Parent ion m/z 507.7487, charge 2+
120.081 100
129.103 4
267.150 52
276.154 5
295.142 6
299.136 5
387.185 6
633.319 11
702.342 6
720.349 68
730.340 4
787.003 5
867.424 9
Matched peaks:
* 276.154 = y2
* 633.319 = y6
* 720.349 = y7
* 867.424 = y8
* 295.142 = b2
* 129.103 = y1-H2O
* 387.185 = y3-NH3
* 702.342 = y7-H2O
* 267.150 = a2
* 120.081 = imm. F
Proposed sequence: FFSGTAQEK - 99%
Monoisotopic mass: 1013.4818 Da | Bond coverage: 4 of 8 | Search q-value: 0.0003 | Protein: LD-carboxypeptidase (CPZ25_012765, A0A4P9C9D2) | Protein's organism: Eubacterium maltosivorans | Order taken from the database: G4-Q7, E8-K9

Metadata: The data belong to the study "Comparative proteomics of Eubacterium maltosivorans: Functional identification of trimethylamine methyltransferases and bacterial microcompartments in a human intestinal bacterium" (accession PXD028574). Sample: Eubacterium maltosivorans. Eubacterium maltosivorans, a human gut bacterium, was grown on different quaternary amines (carnitine, choline, betaine) and a further condition to identify proteins such as trimethylamine methyltransferases and bacterial microcompartment proteins involved in their degradation. Each condition was done in two biological replicates and analysed by shotgun proteomics. Sample details: material: cells; medium: basal medium with 2.5 g/L peptone and 2.5 g/L yeast extract; treatment: carnitine; dose: 20 mM; time: late exponential phase. The digest was prepared with trypsin. Instrument and fragmentation method: Orbitrap Exploris 480, HCD.